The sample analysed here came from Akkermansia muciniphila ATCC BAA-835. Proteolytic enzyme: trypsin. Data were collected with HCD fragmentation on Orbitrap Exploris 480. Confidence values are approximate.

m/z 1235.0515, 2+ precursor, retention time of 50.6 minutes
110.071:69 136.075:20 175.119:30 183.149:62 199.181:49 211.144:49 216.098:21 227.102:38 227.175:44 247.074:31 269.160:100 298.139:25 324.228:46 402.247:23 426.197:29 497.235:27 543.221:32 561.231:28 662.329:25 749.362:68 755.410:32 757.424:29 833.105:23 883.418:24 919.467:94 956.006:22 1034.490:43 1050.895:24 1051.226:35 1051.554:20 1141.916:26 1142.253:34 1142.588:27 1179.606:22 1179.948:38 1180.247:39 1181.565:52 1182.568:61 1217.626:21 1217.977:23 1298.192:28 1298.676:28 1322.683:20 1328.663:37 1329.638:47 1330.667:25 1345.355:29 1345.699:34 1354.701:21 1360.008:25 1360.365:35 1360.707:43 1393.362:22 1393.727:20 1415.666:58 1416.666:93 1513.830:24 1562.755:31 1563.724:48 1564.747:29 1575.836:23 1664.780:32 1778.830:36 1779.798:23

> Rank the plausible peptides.
#1 MDVNTMNTFSFFDGLSMEQVR, probability 99%

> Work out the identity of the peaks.
175.12 = y1 | 402.25 = y3 | 662.33 = y5 | 749.36 = y6 | 919.47 = y8 | 1034.49 = y9 | 1181.57 = y10 | 1415.67 = y12 | 247.07 = b2 | 561.23 = b5 | 543.22 = b5-H2O | 1182.57 = y10 M+1 | 1416.67 = y12 M+1

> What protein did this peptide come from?
Alpha-glucan phosphorylase (Amuc_0235, B2UMC9), residues 226 to 246.

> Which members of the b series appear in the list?
b2 and b5.

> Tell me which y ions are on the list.
y1, y3, y5, y6, y8, y9, y10 and y12.